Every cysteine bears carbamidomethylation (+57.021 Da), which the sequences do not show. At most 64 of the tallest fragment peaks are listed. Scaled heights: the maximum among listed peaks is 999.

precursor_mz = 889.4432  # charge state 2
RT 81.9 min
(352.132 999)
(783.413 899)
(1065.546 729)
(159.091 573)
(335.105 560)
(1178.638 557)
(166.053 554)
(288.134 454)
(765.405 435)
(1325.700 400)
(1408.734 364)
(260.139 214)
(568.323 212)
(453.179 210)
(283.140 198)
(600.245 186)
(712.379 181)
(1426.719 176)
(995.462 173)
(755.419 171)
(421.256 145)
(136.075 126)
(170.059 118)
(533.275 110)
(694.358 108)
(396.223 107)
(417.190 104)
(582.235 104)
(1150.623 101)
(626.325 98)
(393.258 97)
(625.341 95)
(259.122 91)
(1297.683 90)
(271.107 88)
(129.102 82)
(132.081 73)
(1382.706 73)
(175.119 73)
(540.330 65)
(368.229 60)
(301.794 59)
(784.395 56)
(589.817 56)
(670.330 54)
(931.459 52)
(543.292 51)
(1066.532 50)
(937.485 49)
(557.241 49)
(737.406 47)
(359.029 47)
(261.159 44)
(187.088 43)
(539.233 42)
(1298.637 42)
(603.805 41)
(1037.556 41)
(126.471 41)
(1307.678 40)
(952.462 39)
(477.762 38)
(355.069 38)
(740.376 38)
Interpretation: LLGHFGSAPGQIFTWM[Oxidation]
Assignment confidence: probable
Could also be: LLGHFGSAPGQIFTW[Oxidation]M (outside chance)
The site of the modification is ambiguous.
Calculated mass: 1776.8658 Da | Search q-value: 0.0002 | From protein: Phosphoketolase (SMACR_06396, A0A8S8ZI62) | Protein positions: 71-86 | Order not shown by the fragments: L1-H4, P9-G10
Fragment annotation for the leading candidate:
- imm(W), 159.091
- y1, 166.053
- internal-IF, 261.159
- internal-PGQ, 283.140
- y2-CH4SO, 288.134
- y2, 352.132
- a4, 393.258
- internal-PGQI, 396.223
- b4, 421.256
- y3, 453.179
- b11^2, 533.275
- a5, 540.330
- internal-PGQIF, 543.292
- b5, 568.323
- y4-H2O, 582.235
- b12^2, 589.817
- y4, 600.245
- b6, 625.341
- b7-H2O, 694.358
- b7, 712.379
- a8, 755.419
- b8-H2O, 765.405
- b8, 783.413
- y8-CH4SO, 931.459
- b10, 937.485
- y8, 995.462
- a11, 1037.556
- b11, 1065.546
- b12, 1178.638
- b13-H2O, 1307.678
- b13, 1325.700
- b14-H2O, 1408.734

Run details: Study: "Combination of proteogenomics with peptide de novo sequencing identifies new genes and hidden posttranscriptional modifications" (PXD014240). In terms of species, the sample is from Sordaria macrospora. Recorded for this sample: strain: R19027 (wild type); genotype: wild type; genome: PRJNA391581; material: mycelium; time: 7 days; medium: BMM liquid medium; method: trypsin digestion, pH 8. The digesting enzyme was trypsin.